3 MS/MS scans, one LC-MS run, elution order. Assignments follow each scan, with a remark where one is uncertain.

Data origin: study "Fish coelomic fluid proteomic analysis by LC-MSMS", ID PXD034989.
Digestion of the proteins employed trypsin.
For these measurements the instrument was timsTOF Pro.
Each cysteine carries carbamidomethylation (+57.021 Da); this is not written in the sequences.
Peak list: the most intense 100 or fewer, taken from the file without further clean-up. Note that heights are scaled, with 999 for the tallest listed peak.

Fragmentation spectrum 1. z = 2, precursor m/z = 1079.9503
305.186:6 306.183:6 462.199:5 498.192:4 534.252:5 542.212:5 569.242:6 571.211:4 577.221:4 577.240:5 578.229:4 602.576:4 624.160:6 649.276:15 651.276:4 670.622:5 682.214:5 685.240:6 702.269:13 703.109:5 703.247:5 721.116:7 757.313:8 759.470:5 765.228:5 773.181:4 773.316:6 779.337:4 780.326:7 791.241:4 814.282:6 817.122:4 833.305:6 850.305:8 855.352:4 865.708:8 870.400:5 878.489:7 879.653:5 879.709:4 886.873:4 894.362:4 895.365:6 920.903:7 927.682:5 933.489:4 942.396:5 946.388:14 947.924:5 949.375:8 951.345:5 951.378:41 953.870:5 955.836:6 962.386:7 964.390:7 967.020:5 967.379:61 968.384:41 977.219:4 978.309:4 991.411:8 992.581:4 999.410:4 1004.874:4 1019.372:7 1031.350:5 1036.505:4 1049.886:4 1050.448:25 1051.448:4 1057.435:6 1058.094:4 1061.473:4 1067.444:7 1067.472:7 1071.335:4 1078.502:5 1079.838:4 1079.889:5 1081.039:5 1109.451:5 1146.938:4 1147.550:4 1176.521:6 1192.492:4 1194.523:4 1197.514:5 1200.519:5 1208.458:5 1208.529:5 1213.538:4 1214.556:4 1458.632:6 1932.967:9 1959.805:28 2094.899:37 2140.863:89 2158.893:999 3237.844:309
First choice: AEGQSNDM[Oxidation]IFVGNMDNDGTK
Assignment confidence: unlikely
Not ruled out: AEGQSNDMIFVGNM[Oxidation]DNDGTK, unlikely
The fragments leave the site open.
Interpreted peaks for the first candidate:
305.186	y3
534.252	y5
569.242	b6-H2O
649.276	y6
685.240	b7-NH3
702.269	b7
780.326	y7
894.362	y8
942.396	y17-H2O²⁺
951.378	y9
962.386	b9
1050.448	y10
1051.448	y10 M+1
1109.451	b10
1197.514	y11
1208.529	b11
2158.893	prec

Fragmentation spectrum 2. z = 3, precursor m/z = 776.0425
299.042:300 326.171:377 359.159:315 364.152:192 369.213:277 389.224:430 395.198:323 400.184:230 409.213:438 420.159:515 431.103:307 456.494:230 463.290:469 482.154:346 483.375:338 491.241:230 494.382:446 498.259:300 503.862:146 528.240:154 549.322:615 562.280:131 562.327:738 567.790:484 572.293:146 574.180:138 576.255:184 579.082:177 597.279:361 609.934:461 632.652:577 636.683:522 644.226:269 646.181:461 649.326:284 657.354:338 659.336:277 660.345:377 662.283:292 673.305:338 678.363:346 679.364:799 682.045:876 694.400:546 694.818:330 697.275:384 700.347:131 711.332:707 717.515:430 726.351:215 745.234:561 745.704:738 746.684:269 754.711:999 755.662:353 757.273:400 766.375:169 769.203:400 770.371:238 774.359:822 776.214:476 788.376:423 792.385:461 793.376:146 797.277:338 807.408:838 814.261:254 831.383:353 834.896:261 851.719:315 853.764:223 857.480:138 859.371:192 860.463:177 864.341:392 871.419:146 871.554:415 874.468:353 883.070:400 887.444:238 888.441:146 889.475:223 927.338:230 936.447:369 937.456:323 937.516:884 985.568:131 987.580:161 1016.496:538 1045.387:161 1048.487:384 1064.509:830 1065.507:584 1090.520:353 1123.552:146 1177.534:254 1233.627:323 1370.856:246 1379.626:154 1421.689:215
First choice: VESVFETIVEEQEEESTLTK
Assignment confidence: probable
Interpreted peaks:
395.198	y7-H2O²⁺
549.322	y5
562.280	b5
597.279	y10²⁺
660.345	y6-H2O
678.363	y6
711.332	y12²⁺
770.371	prec-NH3³⁺
774.359	b7-H2O
792.385	b7
807.408	y7
887.444	b8-H2O
888.441	b8-H2O M+1
936.447	y8
937.456	y8 M+1
1064.509	y9
1065.507	y9 M+1

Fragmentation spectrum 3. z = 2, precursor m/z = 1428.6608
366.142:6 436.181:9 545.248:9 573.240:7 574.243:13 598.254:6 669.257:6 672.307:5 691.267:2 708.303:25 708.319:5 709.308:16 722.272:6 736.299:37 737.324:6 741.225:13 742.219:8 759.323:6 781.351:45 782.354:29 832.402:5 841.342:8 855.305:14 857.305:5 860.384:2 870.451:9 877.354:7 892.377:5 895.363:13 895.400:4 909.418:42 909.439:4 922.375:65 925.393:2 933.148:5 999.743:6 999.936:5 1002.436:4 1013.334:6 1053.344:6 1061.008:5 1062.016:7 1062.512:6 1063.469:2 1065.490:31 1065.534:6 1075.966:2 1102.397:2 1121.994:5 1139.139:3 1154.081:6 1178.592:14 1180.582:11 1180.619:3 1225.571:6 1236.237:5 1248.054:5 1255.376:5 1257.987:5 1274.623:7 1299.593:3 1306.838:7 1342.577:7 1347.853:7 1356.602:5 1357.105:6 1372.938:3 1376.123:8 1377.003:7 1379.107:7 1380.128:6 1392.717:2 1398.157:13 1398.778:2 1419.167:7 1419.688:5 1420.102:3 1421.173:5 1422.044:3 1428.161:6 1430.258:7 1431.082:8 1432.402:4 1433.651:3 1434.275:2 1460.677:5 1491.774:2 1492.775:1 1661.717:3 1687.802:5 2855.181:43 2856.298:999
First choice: VYM[Oxidation]YYWPGCEVTILGVQPTFCEK
Assignment confidence: probable
Interpreted peaks:
436.181	y3
573.240	b4
708.303	a5
709.308	a5 M+1
736.299	b5
781.351	y6
782.354	y6 M+1
892.377	y7-NH3
909.418	y7
922.375	b6
1061.008	y18²⁺
1065.490	y9
1178.592	y10
1274.623	y11-NH3
1379.107	y22²⁺
1392.717	y12
1491.774	y13
1492.775	y13 M+1
2856.298	prec